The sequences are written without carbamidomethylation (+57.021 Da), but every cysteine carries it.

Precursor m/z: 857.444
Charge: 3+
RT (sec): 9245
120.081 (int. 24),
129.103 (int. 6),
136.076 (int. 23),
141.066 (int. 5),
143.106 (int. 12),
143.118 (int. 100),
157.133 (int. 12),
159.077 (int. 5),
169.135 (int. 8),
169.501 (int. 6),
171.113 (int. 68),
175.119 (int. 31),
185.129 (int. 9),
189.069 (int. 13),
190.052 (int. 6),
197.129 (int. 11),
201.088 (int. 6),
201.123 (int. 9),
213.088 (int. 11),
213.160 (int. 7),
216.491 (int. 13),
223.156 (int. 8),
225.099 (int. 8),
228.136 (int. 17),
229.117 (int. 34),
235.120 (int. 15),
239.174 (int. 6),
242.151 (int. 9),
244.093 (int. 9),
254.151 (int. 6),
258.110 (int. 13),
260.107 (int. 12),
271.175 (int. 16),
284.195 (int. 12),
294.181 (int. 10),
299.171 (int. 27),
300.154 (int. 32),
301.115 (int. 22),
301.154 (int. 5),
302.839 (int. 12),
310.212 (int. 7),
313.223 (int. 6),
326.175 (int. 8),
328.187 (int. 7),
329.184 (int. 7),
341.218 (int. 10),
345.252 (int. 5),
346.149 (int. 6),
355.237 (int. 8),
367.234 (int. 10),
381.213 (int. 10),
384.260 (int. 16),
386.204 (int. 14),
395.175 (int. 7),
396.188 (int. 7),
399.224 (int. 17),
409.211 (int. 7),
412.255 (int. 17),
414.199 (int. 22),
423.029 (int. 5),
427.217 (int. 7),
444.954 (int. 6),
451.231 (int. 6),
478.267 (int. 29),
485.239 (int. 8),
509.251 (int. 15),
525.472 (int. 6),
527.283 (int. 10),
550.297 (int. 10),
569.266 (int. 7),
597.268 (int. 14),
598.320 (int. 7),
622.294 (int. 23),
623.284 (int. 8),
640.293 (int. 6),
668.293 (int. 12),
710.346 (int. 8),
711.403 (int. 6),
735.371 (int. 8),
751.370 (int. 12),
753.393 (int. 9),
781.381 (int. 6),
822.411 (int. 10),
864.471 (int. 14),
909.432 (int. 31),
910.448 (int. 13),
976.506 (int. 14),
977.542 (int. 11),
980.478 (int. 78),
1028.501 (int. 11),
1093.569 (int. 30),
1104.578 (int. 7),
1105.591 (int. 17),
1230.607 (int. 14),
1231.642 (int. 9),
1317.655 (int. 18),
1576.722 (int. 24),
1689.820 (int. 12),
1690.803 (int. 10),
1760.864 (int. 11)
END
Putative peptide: AVLDAGGLIALGSDSHIASSLGNFER
Confidence in the match: 99%
Modified residues: none | Formula: C111H180N32O38 | Calculated monoisotopic mass: 2569.3136 Da | Intensity explained: 45% | Cleavages seen: 15 of 25 | Protein: Probable phosphatase PMI1003 (PMI1003, B4EVM7) | Protein positions: 179-204 | Observed mass: 2569.310 Da | Stretches of unproven order: A1-V2, A5-G6, G7-I9, G12-D14, S15-H16, A18-S19, G22-N23, F24-E25
What each peak is: 120.08 F immonium | 143.12 a2 | 171.11 b2 | 175.12 y1 | 228.14 GGL internal | 242.15 ALG internal | 244.09 DAG internal | 284.20 b3 | 299.17 AGGL internal | 300.15 LDA internal | 301.12 DAGG internal | 328.19 VLD internal | 329.18 ALGS internal | 341.22 GGLI internal | 355.24 GLIA internal | 381.21 b4-H2O | 399.22 b4 | 451.23 y3 | 527.28 b6 | 622.29 y5 | 735.37 y6 | 822.41 y7 | 980.48 y9 | 1093.57 y10 | 1317.66 y12 | 1576.72 y15 | 1689.82 y16 | 1760.86 y17

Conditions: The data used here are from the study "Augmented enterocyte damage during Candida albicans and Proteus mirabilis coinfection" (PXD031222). Species listed for the study: Candida albicans and Proteus mirabilis HI4320. Conditions of this sample: strain: HI4320; medium: KBM cell culture medium; treatment: none (unconditioned medium); time: 5 h. Digestion: trypsin. Measured on Q Exactive HF.